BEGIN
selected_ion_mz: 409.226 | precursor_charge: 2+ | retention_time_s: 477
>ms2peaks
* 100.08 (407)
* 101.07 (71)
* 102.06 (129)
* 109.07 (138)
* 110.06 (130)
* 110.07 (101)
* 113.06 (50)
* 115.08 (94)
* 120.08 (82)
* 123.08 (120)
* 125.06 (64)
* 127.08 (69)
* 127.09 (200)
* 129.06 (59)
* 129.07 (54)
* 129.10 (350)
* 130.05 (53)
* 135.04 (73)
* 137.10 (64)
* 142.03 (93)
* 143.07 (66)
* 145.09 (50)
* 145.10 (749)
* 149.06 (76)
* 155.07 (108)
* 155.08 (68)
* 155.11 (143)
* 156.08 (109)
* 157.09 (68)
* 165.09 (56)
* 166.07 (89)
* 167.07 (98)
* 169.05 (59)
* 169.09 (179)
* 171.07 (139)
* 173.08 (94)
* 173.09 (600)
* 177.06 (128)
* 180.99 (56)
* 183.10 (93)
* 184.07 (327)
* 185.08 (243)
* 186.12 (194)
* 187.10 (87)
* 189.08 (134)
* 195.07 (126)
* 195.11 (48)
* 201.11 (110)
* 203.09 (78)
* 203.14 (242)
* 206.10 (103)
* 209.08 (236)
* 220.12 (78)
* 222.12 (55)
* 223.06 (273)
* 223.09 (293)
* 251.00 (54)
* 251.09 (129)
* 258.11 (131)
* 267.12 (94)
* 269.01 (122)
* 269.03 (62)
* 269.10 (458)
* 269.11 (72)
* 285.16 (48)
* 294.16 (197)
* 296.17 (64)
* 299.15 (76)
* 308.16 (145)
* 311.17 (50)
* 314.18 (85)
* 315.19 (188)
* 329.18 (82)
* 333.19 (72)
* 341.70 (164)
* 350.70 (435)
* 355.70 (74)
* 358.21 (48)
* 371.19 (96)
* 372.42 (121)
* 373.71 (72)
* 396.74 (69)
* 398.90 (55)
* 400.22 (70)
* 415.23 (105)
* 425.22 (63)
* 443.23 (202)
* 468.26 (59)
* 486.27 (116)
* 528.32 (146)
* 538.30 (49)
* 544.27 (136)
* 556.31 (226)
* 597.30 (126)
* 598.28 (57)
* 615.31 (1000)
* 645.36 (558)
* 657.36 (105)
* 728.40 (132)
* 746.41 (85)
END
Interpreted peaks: y2+ +LA 203.14, y6+ 645.36, y7+ +T 746.41, y7++ 373.71, b2+ +AT 173.09, b4+ +GK 358.21, b5+ +Q 486.27, b6+ +E 615.31, b6++ 308.16, b7+ +L 728.40, b2-H2O+ 155.08, b5-H2O+ 468.26, b6-H2O+ 597.30, b6-NH3+ 598.28, b6-H2O++ 299.15, b7-H2O++ 355.70, a2+ 145.10, p-H2O++ 400.22, int. GKQ 314.18, int. QEL 371.19, int. TGKQ 415.23, int. GKQE 443.23, immonium Q 101.07, immonium E 102.06
Matches:
  ATGKQELA (confident, 99%)
Mods: none | Elemental formula: C34H60N10O13 | Monoisotopic mass: 816.4341 Da | Cleavages seen: 6 of 7 | Neutral mass: 816.437 Da | Stretches of unproven order: G3-K4

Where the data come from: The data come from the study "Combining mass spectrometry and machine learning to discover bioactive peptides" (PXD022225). Sample: Mus musculus. Recorded for this sample: material: brain; strain: C57BL/KS; genotype: Lepr db/+; health: lean control; time: age 15 weeks. These peptides were analyzed without prior protease digestion. The spectra were recorded with HCD fragmentation.